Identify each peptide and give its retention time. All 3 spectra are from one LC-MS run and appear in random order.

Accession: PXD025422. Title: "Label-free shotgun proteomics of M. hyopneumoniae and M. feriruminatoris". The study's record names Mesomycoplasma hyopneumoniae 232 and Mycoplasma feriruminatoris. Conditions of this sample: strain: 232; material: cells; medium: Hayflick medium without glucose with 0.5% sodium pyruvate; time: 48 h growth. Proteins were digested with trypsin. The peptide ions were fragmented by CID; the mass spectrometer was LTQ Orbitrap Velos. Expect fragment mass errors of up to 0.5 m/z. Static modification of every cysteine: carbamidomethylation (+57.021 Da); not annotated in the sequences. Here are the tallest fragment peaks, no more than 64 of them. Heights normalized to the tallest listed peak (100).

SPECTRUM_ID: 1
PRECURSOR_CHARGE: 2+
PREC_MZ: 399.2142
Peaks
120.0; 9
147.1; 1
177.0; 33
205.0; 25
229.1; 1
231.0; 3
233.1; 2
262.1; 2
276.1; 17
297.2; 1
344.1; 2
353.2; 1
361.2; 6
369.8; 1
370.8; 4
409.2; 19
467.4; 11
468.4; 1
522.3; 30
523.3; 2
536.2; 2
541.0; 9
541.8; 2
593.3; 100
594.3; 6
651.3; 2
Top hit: GFALFDK, 99%
Matched peaks: 593.3 = y5, 177.0 = a2, 522.3 = y4, 205.0 = b2, 409.2 = y3, 276.1 = b3, 120.0 = Imm-F, 594.3 = y5 M+1, 361.2 = a4, 370.8 = y6²⁺, 262.1 = y2, 523.3 = y4 M+1, 536.2 = b5, 651.3 = b6, 147.1 = y1
RT (min): 72.4

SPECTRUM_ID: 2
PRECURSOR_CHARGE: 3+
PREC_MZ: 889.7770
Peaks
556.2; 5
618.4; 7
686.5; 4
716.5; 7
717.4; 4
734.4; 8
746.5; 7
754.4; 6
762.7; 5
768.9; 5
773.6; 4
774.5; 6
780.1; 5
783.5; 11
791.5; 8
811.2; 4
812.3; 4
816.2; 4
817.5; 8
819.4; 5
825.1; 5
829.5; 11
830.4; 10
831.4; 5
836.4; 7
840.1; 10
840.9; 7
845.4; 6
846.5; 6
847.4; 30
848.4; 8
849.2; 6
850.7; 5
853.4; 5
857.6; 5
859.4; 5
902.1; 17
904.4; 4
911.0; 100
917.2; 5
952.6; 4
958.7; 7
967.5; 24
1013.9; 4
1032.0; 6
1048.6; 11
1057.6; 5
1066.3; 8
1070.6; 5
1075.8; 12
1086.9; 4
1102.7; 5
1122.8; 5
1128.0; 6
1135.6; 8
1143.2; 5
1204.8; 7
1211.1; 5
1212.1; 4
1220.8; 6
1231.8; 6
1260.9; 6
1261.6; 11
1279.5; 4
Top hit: IYQLSELPGTSAQGSSGSSAQTEQIK, 99%
Matched peaks: 911.0 = y19²⁺, 847.4 = b7, 967.5 = y20²⁺, 902.1 = y19-H2O²⁺, 1075.8 = y22²⁺, 829.5 = b7-H2O, 783.5 = y16²⁺, 1048.6 = y10, 848.4 = b7 M+1, 817.5 = y7, 1135.6 = y11, 734.4 = b6, 746.5 = y6, 618.4 = y5, 1032.0 = y21²⁺, 1102.7 = b10, 904.4 = y8
RT (min): 68.4

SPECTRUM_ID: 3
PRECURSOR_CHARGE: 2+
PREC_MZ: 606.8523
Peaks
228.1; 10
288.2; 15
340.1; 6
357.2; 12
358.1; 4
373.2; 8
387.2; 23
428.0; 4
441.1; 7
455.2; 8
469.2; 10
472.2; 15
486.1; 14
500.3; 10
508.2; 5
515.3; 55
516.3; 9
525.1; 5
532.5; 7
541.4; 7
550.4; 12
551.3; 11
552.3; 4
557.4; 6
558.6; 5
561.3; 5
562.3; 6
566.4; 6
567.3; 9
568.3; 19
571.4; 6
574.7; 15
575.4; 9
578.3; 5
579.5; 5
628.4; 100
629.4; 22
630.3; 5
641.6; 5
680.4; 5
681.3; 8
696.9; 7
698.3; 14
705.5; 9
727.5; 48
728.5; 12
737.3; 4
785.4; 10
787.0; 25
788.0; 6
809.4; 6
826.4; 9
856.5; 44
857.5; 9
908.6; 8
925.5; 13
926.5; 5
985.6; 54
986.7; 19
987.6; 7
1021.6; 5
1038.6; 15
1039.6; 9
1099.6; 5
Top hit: INEEVLQVIR, 99%
Matched peaks: 628.4 = y5, 515.3 = y4, 985.6 = y8, 727.5 = y6, 856.5 = y7, 387.2 = y3, 629.4 = y5 M+1, 986.7 = y8 M+1, 568.3 = b5-NH3, 288.2 = y2, 1038.6 = b9, 698.3 = b6, 486.1 = b4, 925.5 = b8, 728.5 = y6 M+1, 357.2 = b3, 550.4 = y9²⁺, 228.1 = b2, 469.2 = b4-NH3, 567.3 = b5-H2O, 516.3 = y4 M+1, 857.5 = y7 M+1, 826.4 = b7, 1039.6 = b9 M+1, 908.6 = b8-NH3, 681.3 = b6-NH3, 340.1 = b3-NH3, 809.4 = b7-NH3, 557.4 = a5, 1099.6 = y9, 680.4 = b6-H2O, 926.5 = b8 M+1, 1021.6 = b9-NH3
RT (min): 71.7